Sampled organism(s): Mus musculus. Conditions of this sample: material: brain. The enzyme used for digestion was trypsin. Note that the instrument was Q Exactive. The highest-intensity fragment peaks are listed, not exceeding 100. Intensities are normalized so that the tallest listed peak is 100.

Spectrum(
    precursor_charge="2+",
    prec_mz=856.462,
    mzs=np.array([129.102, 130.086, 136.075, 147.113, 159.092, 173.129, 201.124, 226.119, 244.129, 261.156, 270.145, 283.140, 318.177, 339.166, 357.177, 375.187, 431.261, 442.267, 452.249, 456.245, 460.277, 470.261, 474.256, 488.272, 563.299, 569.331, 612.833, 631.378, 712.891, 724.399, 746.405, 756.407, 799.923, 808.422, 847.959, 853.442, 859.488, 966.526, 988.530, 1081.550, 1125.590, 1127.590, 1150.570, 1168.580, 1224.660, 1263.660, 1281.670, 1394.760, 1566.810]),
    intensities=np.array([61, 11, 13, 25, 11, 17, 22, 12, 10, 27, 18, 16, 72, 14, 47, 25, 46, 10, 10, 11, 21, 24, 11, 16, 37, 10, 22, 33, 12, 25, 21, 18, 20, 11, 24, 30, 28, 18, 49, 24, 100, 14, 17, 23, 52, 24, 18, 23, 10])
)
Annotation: 147.113 = y1 +K, 261.156 = y2 +N, 318.177 = y3 +G, 431.261 = y4 +L, 631.378 = y6 +SI, 746.405 = y7 +D, 859.488 = y8 +I, 988.530 = y9 +E, 1125.590 = y10 +H, 563.299 = y10^2, 1224.660 = y11 +V, 612.833 = y11^2, 712.891 = y13^2 +SI, 756.407 = y14^2 +S, 799.923 = y15^2 +S, 201.124 = b2 +LS, 375.187 = b4 +SS, 488.272 = b5 +I, 724.399 = b7 +VH, 853.442 = b8 +E, 966.526 = b9 +I, 1081.550 = b10 +D, 1168.580 = b11 +S, 1281.670 = b12 +I, 1394.760 = b13 +L, 129.102 = y1-H2O, 130.086 = y1-NH3, 244.129 = y2-NH3, 270.145 = b3-H2O, 357.177 = b4-H2O, 470.261 = b5-H2O, 569.331 = b6-H2O, 1150.570 = b11-H2O, 1263.660 = b12-H2O, 173.129 = a2, 460.277 = a5, 847.959 = parent-NH3^2
Interpretation: LSSSIVHEIDSILGNK (99%)
Chemical formula: C74H126N20O26
Theoretical neutral mass: 1710.9152 Da
Matched intensity: 88%
Backbone bonds with an ion: 15 of 15
Observed mass: 1710.909 Da